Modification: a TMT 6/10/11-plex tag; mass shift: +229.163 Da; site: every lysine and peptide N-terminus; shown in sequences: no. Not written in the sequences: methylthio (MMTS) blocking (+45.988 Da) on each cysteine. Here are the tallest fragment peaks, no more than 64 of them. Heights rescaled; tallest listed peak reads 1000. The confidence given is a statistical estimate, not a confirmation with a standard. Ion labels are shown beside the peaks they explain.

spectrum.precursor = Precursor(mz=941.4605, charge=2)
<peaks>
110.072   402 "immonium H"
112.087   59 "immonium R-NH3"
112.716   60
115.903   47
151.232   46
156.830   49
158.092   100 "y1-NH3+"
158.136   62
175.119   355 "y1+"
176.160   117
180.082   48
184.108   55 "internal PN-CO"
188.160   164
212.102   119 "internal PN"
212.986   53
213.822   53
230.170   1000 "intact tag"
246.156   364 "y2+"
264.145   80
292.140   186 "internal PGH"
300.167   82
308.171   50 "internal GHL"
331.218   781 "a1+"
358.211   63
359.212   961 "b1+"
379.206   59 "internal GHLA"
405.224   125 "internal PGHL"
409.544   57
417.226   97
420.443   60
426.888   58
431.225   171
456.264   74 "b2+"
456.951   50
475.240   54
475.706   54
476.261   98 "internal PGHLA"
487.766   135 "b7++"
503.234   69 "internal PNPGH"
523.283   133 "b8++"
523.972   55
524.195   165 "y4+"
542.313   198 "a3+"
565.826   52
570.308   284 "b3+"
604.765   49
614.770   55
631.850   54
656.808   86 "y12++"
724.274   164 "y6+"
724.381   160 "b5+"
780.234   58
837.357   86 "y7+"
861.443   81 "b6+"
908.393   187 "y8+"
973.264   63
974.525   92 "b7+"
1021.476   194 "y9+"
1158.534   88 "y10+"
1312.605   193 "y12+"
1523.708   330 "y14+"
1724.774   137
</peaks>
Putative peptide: EPNPGHLAIAECEAR
Certainty: 99%
Elemental formula: C76[13C]4H129N22[15N]O25S2; Error: -0.6 ppm; Explained intensity: 78%; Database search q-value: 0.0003; Source protein: NAD-dependent protein deacylase sirtuin-5, mitochondrial (SIRT5, A0A5F9CZ57); Residues whose order the peaks leave open: P4-G5, A10-E11, C12-E13

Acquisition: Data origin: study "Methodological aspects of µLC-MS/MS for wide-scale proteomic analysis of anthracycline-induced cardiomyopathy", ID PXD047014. Species: Oryctolagus cuniculus. The sample: strain: New Zealand White; material: left ventricular myocardium; tmt channels: daunorubicin-treated and saline control, 3 animals each. Cleavage enzyme: trypsin. Run on Q Exactive, fragmented with HCD.